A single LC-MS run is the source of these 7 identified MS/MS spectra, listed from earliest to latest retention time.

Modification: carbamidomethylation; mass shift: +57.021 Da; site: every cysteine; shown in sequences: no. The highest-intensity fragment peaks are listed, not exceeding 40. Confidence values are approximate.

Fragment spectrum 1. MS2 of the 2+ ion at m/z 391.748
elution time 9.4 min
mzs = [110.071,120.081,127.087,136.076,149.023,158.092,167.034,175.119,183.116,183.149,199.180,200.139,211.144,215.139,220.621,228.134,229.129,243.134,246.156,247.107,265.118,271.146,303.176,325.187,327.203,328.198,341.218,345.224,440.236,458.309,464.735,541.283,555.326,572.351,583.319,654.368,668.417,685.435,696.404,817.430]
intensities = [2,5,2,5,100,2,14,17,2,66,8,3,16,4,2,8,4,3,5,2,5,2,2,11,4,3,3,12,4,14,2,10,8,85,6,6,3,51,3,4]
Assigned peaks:
ion	m/z
y1 +R	175.119
y2 +A	246.156
y3 +V	345.224
y4 +L	458.309
y5 +N	572.351
y6 +L	685.435
b2 +PL	211.144
b3 +N	325.187
y1-NH3	158.092
y2-NH3	229.129
y3-NH3	328.198
y5-NH3	555.326
a2	183.149
int. LN-CO	200.139
int. LN	228.134
int. NLV	327.203
int. LNL	341.218
Call: PLNLVAR (secure, 99%)
PTMs: none | Theoretical neutral mass: 781.4810 Da | Order not fixed by the main ion series: none

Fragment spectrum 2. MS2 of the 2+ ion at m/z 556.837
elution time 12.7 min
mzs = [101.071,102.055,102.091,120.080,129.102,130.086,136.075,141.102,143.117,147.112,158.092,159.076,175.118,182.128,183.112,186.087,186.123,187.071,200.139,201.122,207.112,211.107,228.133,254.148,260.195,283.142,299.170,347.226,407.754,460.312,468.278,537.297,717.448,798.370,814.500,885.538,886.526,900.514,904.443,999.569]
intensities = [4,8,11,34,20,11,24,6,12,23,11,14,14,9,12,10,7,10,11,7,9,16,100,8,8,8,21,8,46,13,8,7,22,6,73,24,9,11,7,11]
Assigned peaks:
ion	m/z
y1 +K	147.112
y2 +I	260.195
y3 +S	347.226
y4 +L	460.312
y7 +GTV	717.448
y8 +P	814.500
y8++	407.754
y9 +A	885.538
b2 +IN	228.133
b3 +A	299.170
y1-H2O	129.102
y1-NH3	130.086
b2-NH3	211.107
a2	200.139
int. NA-CO	158.092
int. GT	159.076
int. TV-H2O	183.112
int. NA	186.087
int. TV	201.122
int. PGTVL	468.278
Call: INAPGTVLSIK (secure, 99%)
PTMs: none | Theoretical neutral mass: 1111.6601 Da | From protein: Uncharacterized protein (DDB_G0277807, Q54Z65) | Order not fixed by the main ion series: I1-N2, G5-V7

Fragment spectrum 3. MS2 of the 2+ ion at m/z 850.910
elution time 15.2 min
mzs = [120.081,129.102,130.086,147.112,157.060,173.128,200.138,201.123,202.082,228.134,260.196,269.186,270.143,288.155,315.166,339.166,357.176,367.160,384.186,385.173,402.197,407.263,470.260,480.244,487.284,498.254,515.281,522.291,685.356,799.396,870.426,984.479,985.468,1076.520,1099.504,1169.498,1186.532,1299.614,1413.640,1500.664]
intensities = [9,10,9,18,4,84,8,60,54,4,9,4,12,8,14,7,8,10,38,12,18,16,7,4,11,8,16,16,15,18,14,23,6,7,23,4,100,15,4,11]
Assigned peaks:
ion	m/z
y1 +K	147.112
y2 +I	260.196
y3 +F	407.263
y4 +D	522.291
y5 +Y	685.356
y6 +N	799.396
y7 +A	870.426
y8 +N	984.479
y9 +D	1099.504
y10 +S	1186.532
y11 +I	1299.614
b2 +SI	201.123
b3 +S	288.155
b4 +N	402.197
b5 +I	515.281
y1-H2O	129.102
y1-NH3	130.086
y10-NH3	1169.498
b3-H2O	270.143
b4-H2O	384.186
b4-NH3	385.173
b5-NH3	498.254
a2	173.128
a5	487.284
int. NI-CO	200.138
int. SN	202.082
int. NI	228.134
int. ISN	315.166
imm F	120.081
Call: SISNISDNANYDFIK (secure, 99%)
PTMs: none | Theoretical neutral mass: 1699.8053 Da | From protein: Uncharacterized protein (DDB_G0293724, Q54BI8) | Order not fixed by the main ion series: S1-I2

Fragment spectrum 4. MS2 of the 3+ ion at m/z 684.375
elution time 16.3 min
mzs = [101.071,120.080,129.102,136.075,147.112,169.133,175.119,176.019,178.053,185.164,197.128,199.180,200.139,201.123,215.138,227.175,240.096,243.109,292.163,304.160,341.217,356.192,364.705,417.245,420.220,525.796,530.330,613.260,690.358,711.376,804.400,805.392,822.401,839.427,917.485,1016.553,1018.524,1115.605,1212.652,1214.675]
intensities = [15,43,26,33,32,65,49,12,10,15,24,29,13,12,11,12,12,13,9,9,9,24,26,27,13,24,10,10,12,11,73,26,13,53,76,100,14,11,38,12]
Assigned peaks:
ion	m/z
y1 +R	175.119
y2 +E	304.160
y3 +I	417.245
y4 +I	530.330
y5 +C	690.358
y6 +N	804.400
y7 +I	917.485
y8 +V	1016.553
b2 +IL	227.175
b3 +N	341.217
b6 +QNQ	711.376
b7 +Q	839.427
b7-NH3	822.401
b9-NH3	1018.524
a2	199.180
int. PV-CO	169.133
int. PV	197.128
int. NQ	243.109
int. LNQ	356.192
imm Q	101.071
Call: ILNQNQQPVVINCIIER (secure, 99%)
PTMs: only the fixed ones | Theoretical neutral mass: 2050.0993 Da | From protein: Thiamine pyrophosphate-binding enzyme family protein (ilvB, B0G117) | Order not fixed by the main ion series: Q4-Q6, P8-V9

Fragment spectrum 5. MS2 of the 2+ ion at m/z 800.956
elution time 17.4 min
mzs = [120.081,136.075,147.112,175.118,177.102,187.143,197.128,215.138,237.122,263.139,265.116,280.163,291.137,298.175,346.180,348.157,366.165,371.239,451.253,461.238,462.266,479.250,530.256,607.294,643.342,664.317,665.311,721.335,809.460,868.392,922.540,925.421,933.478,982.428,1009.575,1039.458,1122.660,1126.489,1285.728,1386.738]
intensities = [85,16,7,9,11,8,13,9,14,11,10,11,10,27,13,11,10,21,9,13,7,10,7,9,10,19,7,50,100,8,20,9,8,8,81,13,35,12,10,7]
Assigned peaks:
ion	m/z
y1 +R	175.118
y3 +PV	371.239
y7	809.460
y8 +L	922.540
y9 +S	1009.575
y10 +I	1122.660
y11 +Y	1285.728
b2 +IT	215.138
b4 +TY	479.250
b2-H2O	197.128
b3-H2O	298.175
b4-H2O	461.238
a2	187.143
a4	451.253
int. TY-CO	237.122
int. TY	265.116
int. TTY-H2O	348.157
int. TTY	366.165
imm Y	136.075
Call: ITTYISLPNNIPVR (secure, 99%)
PTMs: none | Theoretical neutral mass: 1599.8984 Da | From protein: Uncharacterized protein (DDB_G0286269, Q54M12) | Order not fixed by the main ion series: I1-T2, P8-I11, P12-V13

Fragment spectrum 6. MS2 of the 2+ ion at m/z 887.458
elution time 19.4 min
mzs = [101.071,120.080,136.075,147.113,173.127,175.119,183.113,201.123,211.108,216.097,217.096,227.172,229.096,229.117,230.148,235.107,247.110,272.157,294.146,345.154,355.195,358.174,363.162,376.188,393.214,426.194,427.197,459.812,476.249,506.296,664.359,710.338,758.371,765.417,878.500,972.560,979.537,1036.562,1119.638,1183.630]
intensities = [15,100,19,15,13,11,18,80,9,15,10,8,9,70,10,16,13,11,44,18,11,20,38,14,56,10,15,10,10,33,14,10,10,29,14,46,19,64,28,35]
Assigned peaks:
ion	m/z
y1 +K	147.113
y2 +M[Oxidation]	294.146
y3 +V	393.214
y4 +I	506.296
y6 +SA	664.359
y7 +T	765.417
y8 +I	878.500
y9 +T	979.537
y10 +G	1036.562
y11 +F	1183.630
b2 +EV	229.117
b3 +F	376.188
y2-CH4SO	230.148
y10-CH4SO	972.560
y11-CH4SO	1119.638
b2-H2O	211.108
b3-H2O	358.174
a2	201.123
int. SQ	216.097
int. FS-H2O	217.096
int. FS	235.107
int. VM[Oxidation]	247.110
int. GTI	272.157
int. FSQ-H2O	345.154
int. FSQ	363.162
imm Q	101.071
imm F	120.080
Call: EVFSQFGTITSAIVM[Oxidation]K (secure, 99%)
PTMs: oxidation on M15 | Theoretical neutral mass: 1772.9019 Da | From protein: Polyadenylate-binding protein 1-A (pabpc1A, Q54BM2) | Order not fixed by the main ion series: E1-V2, S4-Q5, S11-A12

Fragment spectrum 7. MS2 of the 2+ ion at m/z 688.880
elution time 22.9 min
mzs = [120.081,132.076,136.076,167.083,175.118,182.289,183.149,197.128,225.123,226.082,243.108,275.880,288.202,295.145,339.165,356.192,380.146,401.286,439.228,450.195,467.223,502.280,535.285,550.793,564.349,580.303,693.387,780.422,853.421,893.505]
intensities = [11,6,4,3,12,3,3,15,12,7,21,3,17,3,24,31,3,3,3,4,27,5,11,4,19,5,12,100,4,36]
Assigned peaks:
ion	m/z
y1 +R	175.118
y2 +L	288.202
y3 +L	401.286
y4 +Y	564.349
y5 +E	693.387
y6 +S	780.422
y7 +I	893.505
b3 +QIN	356.192
y8-H2O++	502.280
b2-NH3	225.123
b3-NH3	339.165
b4-NH3	467.223
b5-NH3	580.303
int. NQ	243.108
int. SEY	380.146
imm Y	136.076
Call: QINQISEYLLR (secure, 98%)
PTMs: none | Theoretical neutral mass: 1375.7460 Da | From protein: Dolichyl-diphosphooligosaccharide--protein glycosyltransferase subunit swp1 (swp1, Q54HG9) | Order not fixed by the main ion series: Q1-N3

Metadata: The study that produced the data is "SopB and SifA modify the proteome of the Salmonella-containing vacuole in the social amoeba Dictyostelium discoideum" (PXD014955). Species in the dataset: Dictyostelium discoideum and Salmonella enterica subsp. enterica serovar Typhimurium str. 14028S. Vacuole-enriched fractions run on NuPAGE 4-12% gel, each lane cut into 10 slices, reduced, alkylated, in-gel trypsin digestion, C18 desalting; nano-LC (EASY-nLC 1000, 15 cm C18, 30 min gradient) on Q Exactive Plus, DDA top-10 HCD. Sample conditions: fraction: gel slice 4. Cleavage enzyme: trypsin. Tandem mass spectra were obtained by HCD.